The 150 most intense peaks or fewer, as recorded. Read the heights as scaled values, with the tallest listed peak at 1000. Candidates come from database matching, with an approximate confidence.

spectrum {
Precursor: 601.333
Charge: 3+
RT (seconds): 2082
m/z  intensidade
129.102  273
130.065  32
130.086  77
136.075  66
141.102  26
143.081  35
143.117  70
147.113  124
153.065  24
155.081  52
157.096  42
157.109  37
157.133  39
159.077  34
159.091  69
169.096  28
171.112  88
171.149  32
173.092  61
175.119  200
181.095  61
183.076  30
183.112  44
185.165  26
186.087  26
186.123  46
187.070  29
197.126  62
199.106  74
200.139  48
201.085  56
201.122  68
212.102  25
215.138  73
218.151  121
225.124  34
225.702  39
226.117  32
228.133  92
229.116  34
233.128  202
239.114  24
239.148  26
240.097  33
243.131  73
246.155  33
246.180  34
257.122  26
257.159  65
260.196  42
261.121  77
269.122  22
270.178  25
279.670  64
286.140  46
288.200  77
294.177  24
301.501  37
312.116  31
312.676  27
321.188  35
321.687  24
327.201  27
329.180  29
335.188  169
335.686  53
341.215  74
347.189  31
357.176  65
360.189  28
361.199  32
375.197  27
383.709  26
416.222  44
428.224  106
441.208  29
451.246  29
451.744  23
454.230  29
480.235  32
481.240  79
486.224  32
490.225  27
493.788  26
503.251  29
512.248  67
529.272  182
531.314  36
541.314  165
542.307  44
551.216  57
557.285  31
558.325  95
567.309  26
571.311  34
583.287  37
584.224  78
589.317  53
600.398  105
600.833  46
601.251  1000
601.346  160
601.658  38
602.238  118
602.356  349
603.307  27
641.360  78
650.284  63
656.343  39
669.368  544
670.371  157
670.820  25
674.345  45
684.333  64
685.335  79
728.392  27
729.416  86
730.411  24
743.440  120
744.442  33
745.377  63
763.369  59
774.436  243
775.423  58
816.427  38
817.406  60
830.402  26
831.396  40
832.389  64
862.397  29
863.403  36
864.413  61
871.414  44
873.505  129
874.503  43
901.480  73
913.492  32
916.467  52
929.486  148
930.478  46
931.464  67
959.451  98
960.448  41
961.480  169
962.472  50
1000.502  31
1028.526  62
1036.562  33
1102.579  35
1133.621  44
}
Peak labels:
y1 +K: 147.113
y2 +A: 218.151
y3 +E: 347.189
y5 +EL: 589.317
y7 +GK: 774.436
y8 +V: 873.505
y9 +Y: 1036.562
y10 +P: 1133.621
y10²⁺: 567.309
b1 +[Carbamidomethyl]-V: 157.096
b3 +RD: 428.224
b4 +L: 541.314
b5 +Q: 669.368
b5²⁺: 335.188
b6²⁺ +P: 383.709
b7 +Y: 929.486
y1-NH3: 130.086
y2-H2O: 200.139
y2-NH3: 201.122
y3-H2O: 329.180
y5-H2O: 571.311
b6-NH3²⁺: 375.197
a1: 129.102
internal-DLQ: 357.176
internal-PYV: 360.189
internal-DLQP: 454.230
Y immonium: 136.075
b5²⁺ 13C: 335.686
b5 13C: 670.371
y8 13C: 874.503
Peptide call: [Carbamidomethyl]-VRDLQPYVGKELEAK, favoured

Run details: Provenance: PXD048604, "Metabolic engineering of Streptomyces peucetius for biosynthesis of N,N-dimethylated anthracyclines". The sample material stems from Streptomyces peucetius subsp. caesius. Enzyme: trypsin. Fragment spectra were generated by HCD and measured on Q Exactive HF.